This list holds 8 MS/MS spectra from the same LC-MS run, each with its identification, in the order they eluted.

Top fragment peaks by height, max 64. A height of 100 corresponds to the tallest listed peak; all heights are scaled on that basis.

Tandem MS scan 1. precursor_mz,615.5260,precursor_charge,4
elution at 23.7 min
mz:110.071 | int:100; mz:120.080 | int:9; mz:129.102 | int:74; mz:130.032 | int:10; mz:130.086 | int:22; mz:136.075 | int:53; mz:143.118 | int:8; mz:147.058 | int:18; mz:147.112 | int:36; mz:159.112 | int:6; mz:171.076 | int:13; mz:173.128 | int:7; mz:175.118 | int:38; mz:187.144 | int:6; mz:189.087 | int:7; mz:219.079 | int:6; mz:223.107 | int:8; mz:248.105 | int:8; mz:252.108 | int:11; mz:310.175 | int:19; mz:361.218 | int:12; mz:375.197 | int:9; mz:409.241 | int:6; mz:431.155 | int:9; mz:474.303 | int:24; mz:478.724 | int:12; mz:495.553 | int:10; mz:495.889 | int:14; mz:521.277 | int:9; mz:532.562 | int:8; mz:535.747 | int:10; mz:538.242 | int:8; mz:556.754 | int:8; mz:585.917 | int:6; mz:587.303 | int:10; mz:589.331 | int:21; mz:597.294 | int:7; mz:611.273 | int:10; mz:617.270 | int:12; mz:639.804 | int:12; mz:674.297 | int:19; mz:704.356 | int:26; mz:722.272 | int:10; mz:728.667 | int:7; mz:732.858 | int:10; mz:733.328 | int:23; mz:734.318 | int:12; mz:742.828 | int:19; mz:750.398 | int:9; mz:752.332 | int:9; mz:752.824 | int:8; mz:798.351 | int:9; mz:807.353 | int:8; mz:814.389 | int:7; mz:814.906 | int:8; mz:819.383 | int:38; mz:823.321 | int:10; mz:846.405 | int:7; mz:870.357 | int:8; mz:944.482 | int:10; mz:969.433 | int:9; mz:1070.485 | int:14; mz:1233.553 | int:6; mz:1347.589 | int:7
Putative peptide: C[+71.0371]TKEEAIEHNYGGHDDDLSVR
Reliability: highly likely
Other candidates: none
Fragment annotation: [(175.118, "y(1)"), (361.218, "y(3)"), (474.303, "y(4)"), (589.331, "y(5)"), (704.356, "y(6)"), (819.383, "y(7)"), (478.724, "y(8)++"), (1070.485, "y(10)"), (535.747, "y(10)++"), (1233.553, "y(11)"), (617.270, "y(11)++"), (1347.589, "y(12)"), (674.297, "y(12)++"), (742.828, "y(13)++"), (495.553, "y(13)+++"), (807.353, "y(14)++"), (728.667, "y(19)+++"), (733.328, "b(6)"), (846.405, "b(7)"), (556.754, "b(9)++"), (752.332, "b(13)++"), (585.917, "b(15)+++"), (734.318, "y(13)-NH3++"), (798.351, "y(14)-H2O++"), (147.058, "a(1)"), (248.105, "a(2)"), (611.273, "precursor-NH3++++"), (252.108, "int. HN"), (110.071, "Imm-H"), (136.075, "Imm-Y"), (495.889, "y(13)+++ iso1")]

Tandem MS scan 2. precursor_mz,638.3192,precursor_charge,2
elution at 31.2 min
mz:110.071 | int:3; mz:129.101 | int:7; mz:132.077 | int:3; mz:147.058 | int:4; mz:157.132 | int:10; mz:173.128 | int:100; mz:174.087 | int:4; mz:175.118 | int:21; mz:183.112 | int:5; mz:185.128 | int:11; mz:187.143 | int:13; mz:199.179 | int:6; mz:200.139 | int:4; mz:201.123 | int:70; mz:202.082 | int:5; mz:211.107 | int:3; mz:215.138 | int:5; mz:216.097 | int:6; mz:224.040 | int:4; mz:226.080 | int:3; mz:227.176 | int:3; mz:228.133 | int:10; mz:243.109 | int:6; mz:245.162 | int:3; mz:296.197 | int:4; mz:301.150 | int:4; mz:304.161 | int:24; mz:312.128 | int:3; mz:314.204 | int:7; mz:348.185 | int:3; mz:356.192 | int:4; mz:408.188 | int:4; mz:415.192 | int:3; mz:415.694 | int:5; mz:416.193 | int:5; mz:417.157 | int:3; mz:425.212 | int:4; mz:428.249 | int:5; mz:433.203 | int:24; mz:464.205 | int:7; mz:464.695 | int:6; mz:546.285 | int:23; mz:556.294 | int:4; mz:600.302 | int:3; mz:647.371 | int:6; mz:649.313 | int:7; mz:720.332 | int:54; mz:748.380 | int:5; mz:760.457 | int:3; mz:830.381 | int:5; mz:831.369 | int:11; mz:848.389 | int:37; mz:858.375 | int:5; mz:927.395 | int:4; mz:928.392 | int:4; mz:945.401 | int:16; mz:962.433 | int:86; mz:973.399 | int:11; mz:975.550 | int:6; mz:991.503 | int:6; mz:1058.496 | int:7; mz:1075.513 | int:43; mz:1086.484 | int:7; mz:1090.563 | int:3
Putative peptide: SLLNQC[+71.0371]IEER
Reliability: highly likely
Other candidates: none
Fragment annotation: [(175.118, "y(1)"), (304.161, "y(2)"), (433.203, "y(3)"), (546.285, "y(4)"), (720.332, "y(5)"), (848.389, "y(6)"), (962.433, "y(7)"), (1075.513, "y(8)"), (201.123, "b(2)"), (314.204, "b(3)"), (428.249, "b(4)"), (415.192, "y(3)-H2O"), (830.381, "y(6)-H2O"), (831.369, "y(6)-NH3"), (415.694, "y(6)-H2O++"), (945.401, "y(7)-NH3"), (1058.496, "y(8)-NH3"), (183.112, "b(2)-H2O"), (296.197, "b(3)-H2O"), (173.128, "a(2)"), (199.179, "int. LL-CO"), (200.139, "int. LN-CO"), (227.176, "int. LL"), (228.133, "int. LN"), (243.109, "int. NQ"), (356.192, "int. LNQ"), (416.193, "int. QC[+71.0371]I"), (417.157, "int. NQC[+71.0371]")]
Further peaks fit a co-eluting peptide: ALVGSVVSSVNDK/2 at m/z 637.85, with b(2) 185.128, y(6) 649.313, y(7) 748.380, y(10) 991.503, y(11) 1090.563

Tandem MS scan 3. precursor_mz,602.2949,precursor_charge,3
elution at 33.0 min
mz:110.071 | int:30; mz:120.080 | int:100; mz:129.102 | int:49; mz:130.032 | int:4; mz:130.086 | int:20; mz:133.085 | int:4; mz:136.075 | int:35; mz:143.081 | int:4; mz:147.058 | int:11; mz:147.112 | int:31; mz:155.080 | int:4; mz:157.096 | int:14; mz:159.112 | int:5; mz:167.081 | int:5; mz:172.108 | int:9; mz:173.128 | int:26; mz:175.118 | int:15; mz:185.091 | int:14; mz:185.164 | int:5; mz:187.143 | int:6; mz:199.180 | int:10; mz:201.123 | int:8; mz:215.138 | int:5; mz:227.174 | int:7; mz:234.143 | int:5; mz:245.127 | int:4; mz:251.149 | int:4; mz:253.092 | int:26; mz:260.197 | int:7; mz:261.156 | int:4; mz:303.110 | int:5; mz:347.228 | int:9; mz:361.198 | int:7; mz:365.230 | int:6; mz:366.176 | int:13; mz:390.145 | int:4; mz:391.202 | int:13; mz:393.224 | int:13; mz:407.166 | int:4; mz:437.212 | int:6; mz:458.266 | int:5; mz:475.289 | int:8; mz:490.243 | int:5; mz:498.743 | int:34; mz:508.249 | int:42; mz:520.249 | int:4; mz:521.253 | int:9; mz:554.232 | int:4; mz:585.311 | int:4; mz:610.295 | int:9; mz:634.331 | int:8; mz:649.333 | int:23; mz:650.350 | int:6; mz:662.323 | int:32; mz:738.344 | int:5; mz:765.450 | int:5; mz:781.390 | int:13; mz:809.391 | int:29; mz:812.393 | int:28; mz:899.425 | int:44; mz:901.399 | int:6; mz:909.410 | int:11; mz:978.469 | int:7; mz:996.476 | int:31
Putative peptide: AALHDPGFPSYC[+71.0371]QSLK
Reliability: highly likely
Other candidates: none
Fragment annotation: [(147.112, "y(1)"), (260.197, "y(2)"), (347.228, "y(3)"), (475.289, "y(4)"), (649.333, "y(5)"), (812.393, "y(6)"), (899.425, "y(7)"), (996.476, "y(8)"), (498.743, "y(8)++"), (143.081, "b(2)"), (393.224, "b(4)"), (508.249, "b(5)"), (662.323, "b(7)"), (809.391, "b(8)"), (129.102, "y(1)-H2O"), (130.086, "y(1)-NH3"), (978.469, "y(8)-H2O"), (490.243, "b(5)-H2O"), (365.230, "a(4)"), (634.331, "a(7)"), (155.080, "int. PG"), (157.096, "int. PS-CO"), (167.081, "int. PS-H2O"), (173.128, "int. SL-CO"), (185.091, "int. PS"), (201.123, "int. SL"), (245.127, "int. FP"), (251.149, "int. LH"), (253.092, "int. HD"), (303.110, "int. C[+71.0371]Q"), (366.176, "int. LHD"), (390.145, "int. C[+71.0371]QS"), (407.166, "int. HDPG"), (437.212, "int. ALHD"), (110.071, "Imm-H"), (120.080, "Imm-F"), (136.075, "Imm-Y")]

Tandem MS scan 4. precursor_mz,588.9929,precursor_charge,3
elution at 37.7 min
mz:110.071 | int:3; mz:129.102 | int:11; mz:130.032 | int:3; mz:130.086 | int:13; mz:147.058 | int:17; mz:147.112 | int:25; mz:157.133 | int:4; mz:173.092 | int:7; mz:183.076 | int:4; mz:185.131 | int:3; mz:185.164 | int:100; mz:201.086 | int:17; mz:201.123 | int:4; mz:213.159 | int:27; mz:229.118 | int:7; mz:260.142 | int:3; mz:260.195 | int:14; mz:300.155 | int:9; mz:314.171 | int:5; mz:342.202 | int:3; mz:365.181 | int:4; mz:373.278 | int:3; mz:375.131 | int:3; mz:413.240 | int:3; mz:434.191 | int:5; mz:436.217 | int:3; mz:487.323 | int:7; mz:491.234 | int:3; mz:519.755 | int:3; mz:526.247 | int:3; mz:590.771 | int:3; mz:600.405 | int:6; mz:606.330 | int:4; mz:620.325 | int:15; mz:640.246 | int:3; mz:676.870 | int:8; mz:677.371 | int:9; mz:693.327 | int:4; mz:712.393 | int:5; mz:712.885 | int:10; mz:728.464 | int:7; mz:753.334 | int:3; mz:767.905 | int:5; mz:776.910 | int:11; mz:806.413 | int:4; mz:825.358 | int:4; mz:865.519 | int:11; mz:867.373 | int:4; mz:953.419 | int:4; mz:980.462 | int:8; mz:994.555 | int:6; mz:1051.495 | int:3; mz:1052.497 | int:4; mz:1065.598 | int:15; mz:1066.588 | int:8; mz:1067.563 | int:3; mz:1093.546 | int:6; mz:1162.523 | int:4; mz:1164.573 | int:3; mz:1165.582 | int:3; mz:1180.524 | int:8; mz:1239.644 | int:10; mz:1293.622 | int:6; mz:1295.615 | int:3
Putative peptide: LVEALC[+71.0371]AEHQINLIK
Reliability: highly likely
Other candidates: none
Fragment annotation: [(147.112, "y(1)"), (260.195, "y(2)"), (373.278, "y(3)"), (487.323, "y(4)"), (600.405, "y(5)"), (728.464, "y(6)"), (865.519, "y(7)"), (994.555, "y(8)"), (1065.598, "y(9)"), (1239.644, "y(10)"), (620.325, "y(10)++"), (676.870, "y(11)++"), (712.393, "y(12)++"), (776.910, "y(13)++"), (213.159, "b(2)"), (342.202, "b(3)"), (413.240, "b(4)"), (129.102, "y(1)-H2O"), (130.086, "y(1)-NH3"), (767.905, "y(13)-H2O++"), (185.164, "a(2)"), (173.092, "int. EA-CO"), (183.076, "int. EA-H2O"), (201.086, "int. EA"), (201.123, "int. VE-CO"), (229.118, "int. VE"), (300.155, "int. VEA"), (314.171, "int. EAL"), (375.131, "int. C[+71.0371]AE"), (110.071, "Imm-H"), (677.371, "y(11)++ iso1")]

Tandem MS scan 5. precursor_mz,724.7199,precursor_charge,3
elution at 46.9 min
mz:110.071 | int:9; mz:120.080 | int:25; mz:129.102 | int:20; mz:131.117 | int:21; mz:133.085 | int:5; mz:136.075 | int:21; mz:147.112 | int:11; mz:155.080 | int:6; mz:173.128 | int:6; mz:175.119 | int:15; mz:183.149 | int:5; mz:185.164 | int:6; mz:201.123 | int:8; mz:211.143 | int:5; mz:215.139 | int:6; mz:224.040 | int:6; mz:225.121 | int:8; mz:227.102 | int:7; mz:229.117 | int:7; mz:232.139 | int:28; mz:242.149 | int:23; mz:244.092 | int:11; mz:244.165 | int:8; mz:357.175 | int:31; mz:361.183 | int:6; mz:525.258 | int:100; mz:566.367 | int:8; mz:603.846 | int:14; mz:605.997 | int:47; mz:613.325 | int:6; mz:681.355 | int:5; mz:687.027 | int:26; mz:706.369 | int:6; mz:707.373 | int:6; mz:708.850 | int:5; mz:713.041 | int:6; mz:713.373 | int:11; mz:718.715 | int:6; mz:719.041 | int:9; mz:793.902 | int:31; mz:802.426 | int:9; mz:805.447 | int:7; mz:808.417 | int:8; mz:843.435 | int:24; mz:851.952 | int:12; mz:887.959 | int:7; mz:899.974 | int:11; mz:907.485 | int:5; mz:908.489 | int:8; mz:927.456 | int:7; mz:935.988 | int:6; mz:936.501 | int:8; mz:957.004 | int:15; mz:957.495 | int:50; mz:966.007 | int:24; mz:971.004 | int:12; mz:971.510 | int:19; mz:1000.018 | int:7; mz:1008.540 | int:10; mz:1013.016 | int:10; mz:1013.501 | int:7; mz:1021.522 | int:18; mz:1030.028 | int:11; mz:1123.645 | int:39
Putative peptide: IQDIVGILRDFGAQREEGR
Reliability: almost certain
Other candidates: none
Precursor mass error: -3.1 ppm
Share of listed intensity explained: 69%
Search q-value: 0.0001
Residues the ladder does not order: G6-D10, F11-E16
Fragment annotation: [(175.119, "y(1)"), (232.139, "y(2)"), (361.183, "y(3)"), (525.258, "y(9)++"), (802.426, "y(14)++"), (851.952, "y(15)++"), (908.489, "y(16)++"), (605.997, "y(16)+++"), (966.007, "y(17)++"), (1030.028, "y(18)++"), (687.027, "y(18)+++"), (242.149, "b(2)"), (357.175, "b(3)"), (1123.645, "b(10)"), (971.004, "b(17)++"), (708.850, "y(12)-NH3++"), (793.902, "y(14)-NH3++"), (843.435, "y(15)-NH3++"), (899.974, "y(16)-NH3++"), (957.004, "y(17)-H2O++"), (957.495, "y(17)-NH3++"), (1021.522, "y(18)-NH3++"), (225.121, "b(2)-NH3"), (718.715, "precursor-H2O+++"), (719.041, "precursor-NH3+++"), (201.123, "int. DI-CO"), (229.117, "int. DI"), (244.092, "int. QD"), (120.080, "Imm-F"), (971.510, "b(17)++ iso1")]

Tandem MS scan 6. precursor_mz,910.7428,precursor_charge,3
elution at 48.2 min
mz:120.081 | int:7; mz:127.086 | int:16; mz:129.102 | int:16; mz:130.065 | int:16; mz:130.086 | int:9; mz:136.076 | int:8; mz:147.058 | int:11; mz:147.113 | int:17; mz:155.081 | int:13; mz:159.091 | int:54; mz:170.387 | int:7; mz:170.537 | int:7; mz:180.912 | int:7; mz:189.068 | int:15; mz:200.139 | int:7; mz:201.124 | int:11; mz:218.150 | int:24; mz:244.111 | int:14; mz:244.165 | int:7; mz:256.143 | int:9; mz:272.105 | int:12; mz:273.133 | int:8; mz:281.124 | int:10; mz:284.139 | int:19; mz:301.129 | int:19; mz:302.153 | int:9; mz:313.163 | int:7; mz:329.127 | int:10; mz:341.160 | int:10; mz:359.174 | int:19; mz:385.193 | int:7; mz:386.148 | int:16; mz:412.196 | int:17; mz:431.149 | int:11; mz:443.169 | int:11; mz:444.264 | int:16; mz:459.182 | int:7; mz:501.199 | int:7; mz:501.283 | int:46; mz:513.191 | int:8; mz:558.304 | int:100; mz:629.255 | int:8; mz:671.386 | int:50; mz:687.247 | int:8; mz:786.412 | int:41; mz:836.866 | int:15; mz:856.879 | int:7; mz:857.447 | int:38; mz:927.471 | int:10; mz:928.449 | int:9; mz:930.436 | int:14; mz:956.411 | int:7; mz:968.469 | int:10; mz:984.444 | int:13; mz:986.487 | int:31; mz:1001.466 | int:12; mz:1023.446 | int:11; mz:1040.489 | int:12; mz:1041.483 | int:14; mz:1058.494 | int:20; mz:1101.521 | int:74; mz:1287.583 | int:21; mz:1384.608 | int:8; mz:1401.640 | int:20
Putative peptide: MGIGLGSENAAGPC[+71.0371]NWDEADIGPWAK
Reliability: highly likely
Other candidates: none
Fragment annotation: [(147.113, "y(1)"), (218.150, "y(2)"), (501.283, "y(4)"), (558.304, "y(5)"), (671.386, "y(6)"), (786.412, "y(7)"), (857.447, "y(8)"), (986.487, "y(9)"), (1101.521, "y(10)"), (1287.583, "y(11)"), (1401.640, "y(12)"), (836.866, "y(14)++"), (189.068, "b(2)"), (302.153, "b(3)"), (359.174, "b(4)"), (930.436, "b(10)"), (1001.466, "b(11)"), (1058.494, "b(12)"), (129.102, "y(1)-H2O"), (130.086, "y(1)-NH3"), (200.139, "y(2)-H2O"), (201.124, "y(2)-NH3"), (385.193, "y(7)-NH3++"), (968.469, "y(9)-H2O"), (1384.608, "y(12)-NH3"), (856.879, "y(15)-NH3++"), (284.139, "b(3)-H2O"), (341.160, "b(4)-H2O"), (984.444, "b(11)-NH3"), (1040.489, "b(12)-H2O"), (127.086, "int. GP-CO"), (155.081, "int. GP"), (244.111, "int. PC[+71.0371]-CO"), (272.105, "int. PC[+71.0371]"), (273.133, "int. NW-CO"), (301.129, "int. NW"), (329.127, "int. GPC[+71.0371]"), (386.148, "int. PC[+71.0371]N"), (412.196, "int. GPWA"), (443.169, "int. GPC[+71.0371]N"), (159.091, "Imm-W"), (1041.483, "b(12)-H2O iso1")]

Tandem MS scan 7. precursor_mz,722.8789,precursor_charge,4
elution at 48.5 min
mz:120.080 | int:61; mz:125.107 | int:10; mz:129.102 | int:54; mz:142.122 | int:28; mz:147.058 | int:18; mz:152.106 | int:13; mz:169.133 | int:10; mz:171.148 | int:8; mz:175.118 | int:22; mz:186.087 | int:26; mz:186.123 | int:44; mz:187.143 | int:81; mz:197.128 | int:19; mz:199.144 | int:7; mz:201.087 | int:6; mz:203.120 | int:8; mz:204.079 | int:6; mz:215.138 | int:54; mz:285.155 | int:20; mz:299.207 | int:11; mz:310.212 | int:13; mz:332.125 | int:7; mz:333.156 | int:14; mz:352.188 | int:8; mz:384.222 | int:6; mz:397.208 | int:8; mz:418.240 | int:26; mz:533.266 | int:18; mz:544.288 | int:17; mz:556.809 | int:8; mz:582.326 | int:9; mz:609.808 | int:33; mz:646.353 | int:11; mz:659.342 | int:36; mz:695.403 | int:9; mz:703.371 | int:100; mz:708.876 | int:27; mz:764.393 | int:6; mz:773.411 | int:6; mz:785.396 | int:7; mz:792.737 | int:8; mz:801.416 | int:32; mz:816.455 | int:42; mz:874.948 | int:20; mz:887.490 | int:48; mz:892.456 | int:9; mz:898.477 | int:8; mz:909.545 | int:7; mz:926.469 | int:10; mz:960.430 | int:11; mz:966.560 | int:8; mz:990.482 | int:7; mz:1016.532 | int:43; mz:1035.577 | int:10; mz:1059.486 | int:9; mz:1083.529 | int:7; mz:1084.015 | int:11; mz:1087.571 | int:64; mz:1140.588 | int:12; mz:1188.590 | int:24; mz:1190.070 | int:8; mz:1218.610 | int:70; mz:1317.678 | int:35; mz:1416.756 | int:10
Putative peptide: LTLGKPLGEGC[+71.0371]FGQVVMAEAIGIDKDR
Reliability: highly likely
Other candidates: none
Fragment annotation: [(175.118, "y(1)"), (418.240, "y(3)"), (533.266, "y(4)"), (646.353, "y(5)"), (703.371, "y(6)"), (352.188, "y(6)++"), (816.455, "y(7)"), (887.490, "y(8)"), (1016.532, "y(9)"), (1087.571, "y(10)"), (544.288, "y(10)++"), (1218.610, "y(11)"), (609.808, "y(11)++"), (1317.678, "y(12)"), (659.342, "y(12)++"), (1416.756, "y(13)"), (708.876, "y(13)++"), (801.416, "y(15)++"), (874.948, "y(16)++"), (990.482, "y(18)++"), (1188.590, "y(22)++"), (215.138, "b(2)"), (909.545, "b(9)"), (966.560, "b(10)"), (764.393, "y(14)-NH3++"), (197.128, "b(2)-H2O"), (310.212, "b(3)-H2O"), (892.456, "b(17)-H2O++"), (187.143, "a(2)"), (171.148, "int. VV-CO"), (186.087, "int. GQ"), (186.123, "int. GK"), (199.144, "int. VV"), (201.087, "int. AE"), (285.155, "int. GQV"), (299.207, "int. LGK"), (332.125, "int. MAE"), (333.156, "int. FGQ"), (384.222, "int. GQVV"), (397.208, "int. PLGE"), (120.080, "Imm-F")]

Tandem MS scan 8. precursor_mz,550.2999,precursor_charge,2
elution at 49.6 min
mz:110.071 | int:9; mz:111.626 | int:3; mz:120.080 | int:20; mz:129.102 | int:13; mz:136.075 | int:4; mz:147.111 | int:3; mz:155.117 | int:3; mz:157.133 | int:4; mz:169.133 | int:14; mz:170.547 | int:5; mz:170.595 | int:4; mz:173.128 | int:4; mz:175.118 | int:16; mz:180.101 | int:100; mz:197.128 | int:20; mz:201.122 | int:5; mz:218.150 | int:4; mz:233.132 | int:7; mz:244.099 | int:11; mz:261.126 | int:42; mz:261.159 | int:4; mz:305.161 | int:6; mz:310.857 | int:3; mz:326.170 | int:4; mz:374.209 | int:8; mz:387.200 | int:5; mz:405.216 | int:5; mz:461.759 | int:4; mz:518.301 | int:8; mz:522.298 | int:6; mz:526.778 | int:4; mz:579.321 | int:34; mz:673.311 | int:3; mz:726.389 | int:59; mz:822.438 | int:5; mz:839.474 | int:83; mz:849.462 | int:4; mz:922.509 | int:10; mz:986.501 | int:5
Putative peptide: LM(+15.99)LFGSIFR
Reliability: almost certain
Other candidates: none
Precursor mass error: -3.9 ppm
Share of listed intensity explained: 62%
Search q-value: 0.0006
Residues the ladder does not order: S6-F8
Fragment annotation: [(175.118, "y(1)"), (522.298, "y(4)"), (579.321, "y(5)"), (726.389, "y(6)"), (839.474, "y(7)"), (986.501, "y(8)"), (261.126, "b(2)"), (374.209, "b(3)"), (305.161, "y(2)-NH3"), (822.438, "y(7)-NH3"), (922.509, "y(8)-CH4SO"), (197.128, "b(2)-CH4SO"), (233.132, "a(2)"), (518.301, "precursor-CH4SO++"), (173.128, "int. SI-CO"), (201.122, "int. SI"), (261.159, "int. LF"), (120.080, "Imm-F")]

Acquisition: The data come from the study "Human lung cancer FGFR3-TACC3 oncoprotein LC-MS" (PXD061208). Sample from Homo sapiens. The study looks for interaction partners that may mediate oncogenesis driven by the FGFR3-TACC3 fusion in lung cancer. FLAG immunoprecipitates from A549 cells expressing FGFR3 or one of two FGFR3-TACC3 fusion variants (FTS, FTL) were analysed by label-free quantitative proteomics. Proteins were subjected to digestion with trypsin. Instrument used: Orbitrap Exploris 480. Fragmentation used: HCD.